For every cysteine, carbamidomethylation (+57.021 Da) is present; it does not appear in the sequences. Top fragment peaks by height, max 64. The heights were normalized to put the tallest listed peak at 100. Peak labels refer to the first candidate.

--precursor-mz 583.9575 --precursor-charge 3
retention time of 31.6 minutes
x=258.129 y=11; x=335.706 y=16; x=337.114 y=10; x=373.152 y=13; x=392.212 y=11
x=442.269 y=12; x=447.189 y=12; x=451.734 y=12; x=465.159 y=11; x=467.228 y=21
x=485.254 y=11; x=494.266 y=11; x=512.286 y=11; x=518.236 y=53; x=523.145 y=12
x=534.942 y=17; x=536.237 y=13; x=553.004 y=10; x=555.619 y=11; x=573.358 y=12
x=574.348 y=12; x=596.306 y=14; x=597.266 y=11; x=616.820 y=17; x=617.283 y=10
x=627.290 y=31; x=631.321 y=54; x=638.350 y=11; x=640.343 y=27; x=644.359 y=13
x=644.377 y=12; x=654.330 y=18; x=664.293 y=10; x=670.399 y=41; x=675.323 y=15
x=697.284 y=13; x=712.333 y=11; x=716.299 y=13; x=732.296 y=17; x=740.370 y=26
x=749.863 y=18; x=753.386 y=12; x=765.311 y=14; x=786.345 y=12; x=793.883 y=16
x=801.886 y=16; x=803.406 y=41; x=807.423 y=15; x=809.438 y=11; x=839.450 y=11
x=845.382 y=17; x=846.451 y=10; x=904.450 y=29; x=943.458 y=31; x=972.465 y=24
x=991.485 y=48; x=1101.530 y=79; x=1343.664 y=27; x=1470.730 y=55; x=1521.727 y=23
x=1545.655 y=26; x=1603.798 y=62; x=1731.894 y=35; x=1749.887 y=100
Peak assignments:
512.286	y(4)
640.343	y(5) +Q
803.406	y(6) +Y
904.450	y(7) +T
991.485	y(8) +S
616.820	y(10)(2+) +IQ
518.236	b(4)
631.321	b(5) +I
1101.530	y(9)-18
1343.664	y(11)-17
1470.730	y(12)-18
373.152	b(3)-17
Likeliest peptide: FNQQIQSTYQDHLK
Confidence: 0.99
Modifications: none | Error: +1.4 ppm | Explained intensity: 32% | Bond coverage: 7 of 13 | Order not fixed by the main ion series: F1-Q4, D11-K14

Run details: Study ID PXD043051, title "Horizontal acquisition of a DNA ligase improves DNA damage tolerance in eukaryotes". The sample analysed here came from Adineta vaga. Proteolysis was carried out with trypsin. The experiment used timsTOF Pro as its mass spectrometer.